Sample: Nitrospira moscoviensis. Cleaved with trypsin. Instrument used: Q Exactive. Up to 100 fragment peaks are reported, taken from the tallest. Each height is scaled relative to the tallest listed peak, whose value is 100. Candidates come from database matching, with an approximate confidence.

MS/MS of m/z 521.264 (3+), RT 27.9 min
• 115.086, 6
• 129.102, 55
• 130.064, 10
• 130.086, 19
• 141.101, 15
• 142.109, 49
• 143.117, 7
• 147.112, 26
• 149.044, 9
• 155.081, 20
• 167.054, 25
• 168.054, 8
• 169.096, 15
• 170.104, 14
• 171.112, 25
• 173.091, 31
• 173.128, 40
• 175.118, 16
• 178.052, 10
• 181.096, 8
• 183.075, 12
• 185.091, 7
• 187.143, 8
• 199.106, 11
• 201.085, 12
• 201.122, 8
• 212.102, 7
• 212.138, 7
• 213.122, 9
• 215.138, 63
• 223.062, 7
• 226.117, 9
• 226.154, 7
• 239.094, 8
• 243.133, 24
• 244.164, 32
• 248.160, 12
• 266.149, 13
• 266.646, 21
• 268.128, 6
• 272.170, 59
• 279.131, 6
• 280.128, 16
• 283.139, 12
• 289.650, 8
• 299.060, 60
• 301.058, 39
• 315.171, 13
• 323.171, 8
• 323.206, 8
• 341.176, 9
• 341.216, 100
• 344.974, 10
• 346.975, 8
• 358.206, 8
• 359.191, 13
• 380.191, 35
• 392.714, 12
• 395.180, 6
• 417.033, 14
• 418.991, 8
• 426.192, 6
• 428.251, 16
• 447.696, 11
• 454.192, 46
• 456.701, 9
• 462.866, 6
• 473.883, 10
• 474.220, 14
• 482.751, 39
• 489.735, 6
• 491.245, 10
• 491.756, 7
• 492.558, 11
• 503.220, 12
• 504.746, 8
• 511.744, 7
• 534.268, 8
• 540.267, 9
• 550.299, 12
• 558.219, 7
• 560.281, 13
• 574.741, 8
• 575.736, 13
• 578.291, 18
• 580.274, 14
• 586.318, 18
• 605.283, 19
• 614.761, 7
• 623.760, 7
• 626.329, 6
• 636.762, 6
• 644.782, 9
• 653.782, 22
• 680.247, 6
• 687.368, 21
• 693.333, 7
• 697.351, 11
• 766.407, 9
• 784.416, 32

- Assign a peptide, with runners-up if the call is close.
  EAPPAGGPTPTSASPPK [99%]

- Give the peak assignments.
  341.216 → y3
129.102 → y1-H2O
482.751 → y10-H2O++
380.191 → internal PPAGG
784.416 → y8
244.164 → y2
173.091 → a2
147.112 → y1
171.112 → y3++
687.368 → y7
130.086 → y1-NH3
586.318 → y6
428.251 → y4
280.128 → b3-H2O
580.274 → b7
266.149 → internal APP
392.714 → y8++
183.075 → b2-H2O
201.085 → b2
283.139 → internal PAGG
766.407 → y8-H2O
540.267 → y12-NH3++
226.117 → internal PAG
323.206 → y3-H2O
323.171 → internal PPAG
226.154 → y2-H2O
212.102 → internal GGP
491.756 → y10++

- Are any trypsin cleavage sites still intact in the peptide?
  None.